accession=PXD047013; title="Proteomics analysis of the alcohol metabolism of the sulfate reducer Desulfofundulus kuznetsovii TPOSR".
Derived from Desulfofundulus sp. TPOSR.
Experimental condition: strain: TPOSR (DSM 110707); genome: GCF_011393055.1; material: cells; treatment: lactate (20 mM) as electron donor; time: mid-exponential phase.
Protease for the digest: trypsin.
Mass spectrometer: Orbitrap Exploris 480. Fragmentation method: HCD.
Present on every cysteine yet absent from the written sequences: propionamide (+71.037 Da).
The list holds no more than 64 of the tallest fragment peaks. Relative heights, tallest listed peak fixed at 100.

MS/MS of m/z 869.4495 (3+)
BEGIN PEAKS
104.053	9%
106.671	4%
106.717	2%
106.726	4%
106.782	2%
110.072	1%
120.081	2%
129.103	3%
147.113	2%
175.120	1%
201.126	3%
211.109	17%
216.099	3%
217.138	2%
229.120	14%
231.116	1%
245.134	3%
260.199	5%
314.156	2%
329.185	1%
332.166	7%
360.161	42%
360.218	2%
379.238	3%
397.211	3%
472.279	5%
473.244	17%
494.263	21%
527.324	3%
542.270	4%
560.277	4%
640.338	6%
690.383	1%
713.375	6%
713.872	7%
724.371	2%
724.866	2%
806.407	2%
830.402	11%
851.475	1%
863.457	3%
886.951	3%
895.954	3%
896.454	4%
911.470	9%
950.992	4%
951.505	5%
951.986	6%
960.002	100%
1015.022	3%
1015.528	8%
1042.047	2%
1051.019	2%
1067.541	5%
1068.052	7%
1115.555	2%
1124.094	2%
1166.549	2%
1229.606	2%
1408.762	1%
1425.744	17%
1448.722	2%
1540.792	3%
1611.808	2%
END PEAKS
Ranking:
1) (ac)-SVMLSQPPLADPVSQERQEPDLK [99%]
Formula: C112H184N30O39S; Mass error: +8.0 ppm; Intensity explained: 78%; Source protein: Methyl-viologen-reducing hydrogenase, delta subunit (SAMN02745219_00995, A0A1M6DTN6); Position in protein: 2-24; Observed mass: 2605.327 Da
What each peak is: immonium M 104.053, y1-H2O 129.103, y1 147.113, a2 201.126, b2-H2O 211.109, internal SQ 216.099, internal ML-CO 217.138, b2 229.120, internal VM 231.116, internal ML 245.134, y2 260.199, internal LSQ 329.185, a3 332.166, b3 360.161, internal PPLA 379.238, internal PLAD 397.211, y4 472.279, b4 473.244, internal PPLAD 494.263, b5-H2O 542.270, b5 560.277, y12++ 713.375, y12++ iso1 713.872, y14++ 806.407, y16++ 911.470, y17-H2O++ 950.992, y17++ 960.002, y18-H2O++ 1015.022, y18-NH3++ 1015.528, y19++ 1067.541, y20++ 1124.094, y12 1425.744, y14 1611.808